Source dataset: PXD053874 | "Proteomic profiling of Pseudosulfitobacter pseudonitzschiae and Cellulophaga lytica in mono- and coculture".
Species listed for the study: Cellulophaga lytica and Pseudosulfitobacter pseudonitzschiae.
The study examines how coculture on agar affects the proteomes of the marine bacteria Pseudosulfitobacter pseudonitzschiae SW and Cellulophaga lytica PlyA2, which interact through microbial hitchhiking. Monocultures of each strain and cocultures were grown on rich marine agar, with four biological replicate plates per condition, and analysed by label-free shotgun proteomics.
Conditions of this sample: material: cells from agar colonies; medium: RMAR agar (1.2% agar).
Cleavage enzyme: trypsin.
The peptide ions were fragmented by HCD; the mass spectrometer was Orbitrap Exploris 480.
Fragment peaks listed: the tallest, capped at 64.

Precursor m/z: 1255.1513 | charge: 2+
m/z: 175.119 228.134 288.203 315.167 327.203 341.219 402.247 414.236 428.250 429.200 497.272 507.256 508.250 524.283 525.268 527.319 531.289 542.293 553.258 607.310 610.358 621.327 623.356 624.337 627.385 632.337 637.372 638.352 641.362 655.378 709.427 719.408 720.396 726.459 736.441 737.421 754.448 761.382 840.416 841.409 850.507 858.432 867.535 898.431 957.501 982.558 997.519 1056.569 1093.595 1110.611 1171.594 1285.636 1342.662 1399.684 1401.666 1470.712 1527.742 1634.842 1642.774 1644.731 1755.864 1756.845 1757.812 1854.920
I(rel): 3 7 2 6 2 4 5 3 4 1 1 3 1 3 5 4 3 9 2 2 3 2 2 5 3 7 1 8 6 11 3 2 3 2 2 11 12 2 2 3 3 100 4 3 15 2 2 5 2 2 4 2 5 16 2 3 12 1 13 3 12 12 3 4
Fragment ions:
y1 +R 175.119
y2 +L 288.203
y3 +N 402.247
y4 +E 531.289
y5 +T 632.337
y6 +E 761.382
y7 +P 858.432
y8 +V 957.501
y9 +V 1056.569
y10 +D 1171.594
y11 +N 1285.636
y12 +G 1342.662
y13 +G 1399.684
y14 +A 1470.712
y15 +G 1527.742
y16 +D 1642.774
y17 +I 1755.864
y18 +V 1854.920
b2 +IN 228.134
b3 +L 341.219
b4 +S 428.250
b5 +N 542.293
b6 +L 655.378
b7 +V 754.448
b8 +I 867.535
b9 +D 982.558
b11 +GA 1110.611
y7-H2O 840.416
y7-NH3 841.409
b5-H2O 524.283
b5-NH3 525.268
b6-H2O 637.372
b6-NH3 638.352
b7-H2O 736.441
b7-NH3 737.421
b8-NH3 850.507
b11-NH3 1093.595
b17-NH3 1634.842
a6 627.385
NLS internal 315.167
NLV internal 327.203
SNLV internal 414.236
Call: INLSNLVIDGAGGNDVVPETENLR
Certainty: almost certain
Modified residues: none
Elemental formula: C106H177N31O39
Species: Cellulophaga lytica
Peptide ends: one end was not made by the enzyme
Residues whose order the peaks leave open: I1-N2